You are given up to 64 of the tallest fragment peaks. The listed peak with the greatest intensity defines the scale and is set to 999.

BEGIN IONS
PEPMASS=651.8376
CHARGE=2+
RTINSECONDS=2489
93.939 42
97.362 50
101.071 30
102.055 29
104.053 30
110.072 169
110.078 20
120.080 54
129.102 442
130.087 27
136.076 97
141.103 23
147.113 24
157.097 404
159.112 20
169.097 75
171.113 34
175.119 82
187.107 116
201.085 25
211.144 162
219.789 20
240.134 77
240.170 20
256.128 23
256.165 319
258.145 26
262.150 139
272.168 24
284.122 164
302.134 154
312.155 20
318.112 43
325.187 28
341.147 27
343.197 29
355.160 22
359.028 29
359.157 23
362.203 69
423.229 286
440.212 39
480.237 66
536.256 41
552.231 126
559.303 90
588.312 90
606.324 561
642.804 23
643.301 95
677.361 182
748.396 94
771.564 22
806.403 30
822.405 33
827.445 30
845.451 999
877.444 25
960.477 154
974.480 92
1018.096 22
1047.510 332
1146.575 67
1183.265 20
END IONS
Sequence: GVVSDPAAPFGGTK
ID confidence: 99%
Mods: none
Molecular formula: C58H91N15O19
Theoretical neutral mass: 1301.6616 Da
Precursor error: -0.7 ppm
Bond coverage: 9 of 13
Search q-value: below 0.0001
From protein: Succinate semialdehyde dehydrogenase (Pden_0243, A1AYL3)
Species: Paracoccus denitrificans
Measured neutral mass: 1301.661 Da
Residues the ladder does not order: G1-V2, P9-F10, G11-T13
Marked peaks: 147.113 (y1); 362.203 (y4); 606.324 (y6); 677.361 (y7); 748.396 (y8); 845.451 (y9); 423.229 (y9^2); 960.477 (y10); 1047.510 (y11); 1146.575 (y12); 157.097 (b2); 256.165 (b3); 343.197 (b4); 130.087 (y1-NH3); 588.312 (y6-H2O); 827.445 (y9-H2O); 325.187 (b4-H2O); 440.212 (b5-H2O); 129.102 (a2); 141.103 (internal PA-CO); 159.112 (internal VS-CO); 169.097 (internal PA); 187.107 (internal VS); 240.134 (internal PAA); 284.122 (internal DPA); 302.134 (internal VSD); 355.160 (internal DPAA); 120.080 (Imm-F)

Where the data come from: The sample is from Paracoccus denitrificans SD1. Experimental condition: material: cells. The proteins were cleaved with trypsin. These are HCD spectra acquired on Orbitrap Exploris 480.